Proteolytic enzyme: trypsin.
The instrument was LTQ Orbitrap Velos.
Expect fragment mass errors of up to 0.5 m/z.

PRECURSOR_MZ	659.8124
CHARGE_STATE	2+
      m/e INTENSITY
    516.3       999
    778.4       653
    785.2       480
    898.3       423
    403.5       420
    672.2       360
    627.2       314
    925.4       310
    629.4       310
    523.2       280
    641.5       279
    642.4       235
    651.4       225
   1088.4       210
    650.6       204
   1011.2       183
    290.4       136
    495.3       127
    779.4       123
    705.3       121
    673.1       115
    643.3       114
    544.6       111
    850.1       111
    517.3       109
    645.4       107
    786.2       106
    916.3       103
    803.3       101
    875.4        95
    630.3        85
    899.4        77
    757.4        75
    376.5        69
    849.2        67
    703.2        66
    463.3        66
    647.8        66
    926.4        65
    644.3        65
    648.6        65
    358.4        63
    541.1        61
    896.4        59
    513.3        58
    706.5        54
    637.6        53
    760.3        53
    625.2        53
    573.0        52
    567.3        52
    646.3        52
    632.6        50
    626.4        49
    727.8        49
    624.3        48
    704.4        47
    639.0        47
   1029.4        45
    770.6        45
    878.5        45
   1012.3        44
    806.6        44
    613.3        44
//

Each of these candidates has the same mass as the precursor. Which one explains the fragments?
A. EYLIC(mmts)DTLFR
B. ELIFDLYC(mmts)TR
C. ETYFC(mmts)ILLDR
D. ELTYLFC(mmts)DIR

Choice C (ETYFC(mmts)ILLDR).

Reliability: 99%
Identified fragments:
| m/z | ion |
|---|---|
| 516.3 | y4 |
| 778.4 | y6 |
| 785.2 | b6-H2O |
| 898.3 | b7-H2O |
| 672.2 | b5-H2O |
| 925.4 | y7 |
| 629.4 | y5 |
| 523.2 | b4-H2O |
| 1088.4 | y8 |
| 650.6 | precursor-H2O²⁺ |
| 779.4 | y6+i |
| 673.1 | b5-H2O+i |
| 517.3 | y4+i |
| 786.2 | b6-H2O+i |
| 916.3 | b7 |
| 803.3 | b6 |
| 630.3 | y5+i |
| 899.4 | b7-H2O+i |
| 463.3 | y7²⁺ |
| 926.4 | y7+i |
| 541.1 | b4 |
| 513.3 | a4 |
| 1029.4 | b8 |